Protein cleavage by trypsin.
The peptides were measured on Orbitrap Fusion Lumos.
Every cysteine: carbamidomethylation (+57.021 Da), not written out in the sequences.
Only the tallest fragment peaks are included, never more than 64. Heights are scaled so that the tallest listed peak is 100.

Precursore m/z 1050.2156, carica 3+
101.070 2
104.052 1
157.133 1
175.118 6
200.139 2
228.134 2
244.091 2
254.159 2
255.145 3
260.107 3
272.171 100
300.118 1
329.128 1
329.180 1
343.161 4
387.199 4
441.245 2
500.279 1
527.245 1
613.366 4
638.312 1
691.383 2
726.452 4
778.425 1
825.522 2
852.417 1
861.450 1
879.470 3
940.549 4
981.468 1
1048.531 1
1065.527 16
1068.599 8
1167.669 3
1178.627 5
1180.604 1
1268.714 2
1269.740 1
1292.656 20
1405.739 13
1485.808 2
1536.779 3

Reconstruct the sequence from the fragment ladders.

The precursor is at m/z 1050.2156, its charge is 3+, and its neutral mass is 3147.625 Da.

y ladder from the C-terminus, baseline water + proton = 19.018:
y1 175.118: +156.100 = R
y2 272.171: +97.053 = P
y3 387.199: +115.028 = D
y4 500.279: +113.080 = L/I
y5 613.366: +113.087 = L/I
y6 726.452: +113.086 = L/I
y7 825.522: +99.070 = V
y8 940.549: +115.027 = D
y9 1068.599: +128.050 = Q
y10 1167.669: +99.070 = V
y11 1268.714: +101.045 = T
From: last y ion; to: whole peptide (MH+); difference: 1879.92 = a gap that this step does not resolve

b-ion ladder, read starting at the N-terminus, from a single proton (1.007):
b 441.245: +440.238 = a gap that this step does not resolve
b 691.383: +250.138 = a gap consistent with H + L/I
b 778.425: +87.042 = S
b 879.470: +101.045 = T
b 1065.527: +186.057 = a gap consistent with A + D, or E + G
b 1178.627: +113.100 = L/I
b 1292.656: +114.029 = N
b 1405.739: +113.083 = L/I
b 1536.779: +131.040 = M

From b 1536.779, y 1268.714 and the neutral mass: 344.15 = a gap that this step does not resolve

These singly charged ions give only part of the sequence: <gap 440.238><gap 250.138>ST<gap 186.057>LNLM<gap 344.15>TVQDVLLLDPR. Mass does not tell L from I, so L stands for either.

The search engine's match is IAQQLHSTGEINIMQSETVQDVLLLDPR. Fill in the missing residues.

440.238 Da is IAQQ, whose residues add up to 440.238.
250.138 Da is LH, whose residues add up to 250.143.
186.057 Da is GE, whose residues add up to 186.064.
344.15 Da is QSE, whose residues add up to 344.133.
Its calculated mass is 3147.623 Da, and the precursor gives 3147.625.

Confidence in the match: high
Annotation: 175.118 -> y1, 272.171 -> y2, 387.199 -> y3, 500.279 -> y4, 613.366 -> y5, 726.452 -> y6, 825.522 -> y7, 940.549 -> y8, 1068.599 -> y9, 1167.669 -> y10, 1268.714 -> y11, 441.245 -> b4, 691.383 -> b6, 778.425 -> b7, 879.470 -> b8, 1065.527 -> b10, 1178.627 -> b11, 1292.656 -> b12, 1405.739 -> b13, 1536.779 -> b14, 254.159 -> y2-18, 255.145 -> y2-17, 861.450 -> b8-18, 638.312 -> b12-17^2, 157.133 -> a2, 200.139 -> int IN-28, 228.134 -> int IN, 244.091 -> int QD, 260.107 -> int MQ, 329.180 -> int TVQ, 343.161 -> int VQD, 101.070 -> imm(Q), 104.052 -> imm(M)